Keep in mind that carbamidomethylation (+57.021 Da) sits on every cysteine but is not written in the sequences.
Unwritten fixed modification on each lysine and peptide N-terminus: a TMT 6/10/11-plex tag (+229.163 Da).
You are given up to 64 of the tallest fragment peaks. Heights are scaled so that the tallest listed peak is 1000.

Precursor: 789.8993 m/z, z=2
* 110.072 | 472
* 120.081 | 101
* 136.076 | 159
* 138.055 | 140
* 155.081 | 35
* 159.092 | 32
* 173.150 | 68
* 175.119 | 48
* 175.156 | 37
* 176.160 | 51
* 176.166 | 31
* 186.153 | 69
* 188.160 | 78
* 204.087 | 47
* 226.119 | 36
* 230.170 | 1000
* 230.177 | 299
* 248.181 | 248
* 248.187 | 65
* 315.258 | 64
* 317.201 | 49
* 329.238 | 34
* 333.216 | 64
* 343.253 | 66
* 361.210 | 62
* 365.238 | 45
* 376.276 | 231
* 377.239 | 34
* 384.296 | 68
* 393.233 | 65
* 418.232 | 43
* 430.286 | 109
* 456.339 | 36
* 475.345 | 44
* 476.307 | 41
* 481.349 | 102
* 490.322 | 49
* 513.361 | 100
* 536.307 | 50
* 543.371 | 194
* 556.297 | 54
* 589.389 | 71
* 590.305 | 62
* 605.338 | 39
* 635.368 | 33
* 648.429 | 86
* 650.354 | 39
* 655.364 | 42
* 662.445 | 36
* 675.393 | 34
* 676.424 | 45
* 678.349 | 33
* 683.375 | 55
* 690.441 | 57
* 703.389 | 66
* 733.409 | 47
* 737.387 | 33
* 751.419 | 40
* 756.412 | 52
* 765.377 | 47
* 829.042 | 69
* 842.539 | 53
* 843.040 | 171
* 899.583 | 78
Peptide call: MGPYSMFCK
Chance of being right: 90%
Modifications: only the fixed ones
Molecular formula: C65[13C]8H113N13[15N]2O17S3
Error: +1.9 ppm
Matched intensity: 32%
Order taken from the database: P3-Y4
Annotated peaks: 230.170 -> tag ion | 376.276 -> y1 | 136.076 -> Y immonium | 120.081 -> F immonium | 333.216 -> a1 | 361.210 -> b1 | 683.375 -> y3 | 536.307 -> y2 | 765.377 -> b5 | 418.232 -> b2 | 650.354 -> a4 | 678.349 -> b4 | 737.387 -> a5

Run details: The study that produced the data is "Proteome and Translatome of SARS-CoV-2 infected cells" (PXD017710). The sample was prepared from Homo sapiens. Sample details: run type: fraction series; material: cells; fraction: 8. The digesting enzyme was trypsin. Mass spectrometer Q Exactive HF, fragmentation HCD.